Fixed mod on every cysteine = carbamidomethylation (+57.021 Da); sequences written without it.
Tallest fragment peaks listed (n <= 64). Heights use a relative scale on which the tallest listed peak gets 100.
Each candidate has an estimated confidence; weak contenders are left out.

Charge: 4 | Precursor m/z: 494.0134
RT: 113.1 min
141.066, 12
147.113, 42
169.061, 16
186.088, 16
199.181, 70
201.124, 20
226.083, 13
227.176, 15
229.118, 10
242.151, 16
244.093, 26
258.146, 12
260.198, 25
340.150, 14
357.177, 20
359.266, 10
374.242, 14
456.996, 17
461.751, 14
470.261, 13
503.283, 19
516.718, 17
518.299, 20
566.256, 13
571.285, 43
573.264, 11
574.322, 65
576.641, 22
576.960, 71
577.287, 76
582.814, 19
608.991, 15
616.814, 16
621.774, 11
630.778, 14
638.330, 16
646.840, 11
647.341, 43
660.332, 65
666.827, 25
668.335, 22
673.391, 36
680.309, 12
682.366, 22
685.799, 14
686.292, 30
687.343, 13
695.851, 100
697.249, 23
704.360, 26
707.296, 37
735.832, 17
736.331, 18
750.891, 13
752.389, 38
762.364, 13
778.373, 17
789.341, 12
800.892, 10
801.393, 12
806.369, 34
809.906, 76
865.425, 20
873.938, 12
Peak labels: 147.113: y1 +K, 260.198: y2 +L, 359.266: y3 +V, 616.814: y10++, 660.332: y11++ +S, 695.851: y12++ +A, 752.389: y13++ +I, 809.906: y14++ +D, 873.938: y15++ +Q, 227.176: b2 +IL, 470.261: b4 +QD, 687.343: y12-NH3++, 801.393: y14-NH3++, 199.181: a2, 357.177: internal LQD
Match: ILQDIASGRHSFCEVLK
Chance of being right: 0.99
PTMs: only the fixed ones | Chemical formula: C86H141N25O26S | Theoretical neutral mass: 1972.0200 Da | Error: +2.3 ppm | Explained intensity: 33% | Backbone bonds with an ion: 9 of 16 | From protein: NADH-ubiquinone oxidoreductase 75 kDa subunit, mitochondrial (Ndufs1, Q91VD9) | Organism: Mus musculus | Neutral mass: 1972.024 Da | Stretches of unproven order: G8-E14

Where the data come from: In terms of species, the sample is from Mus musculus. Sample conditions: material: primary hepatocytes; genotype: liver-specific Cluh knockout. Cleaved with trypsin. Acquisition details: instrument Q Exactive, fragmentation HCD.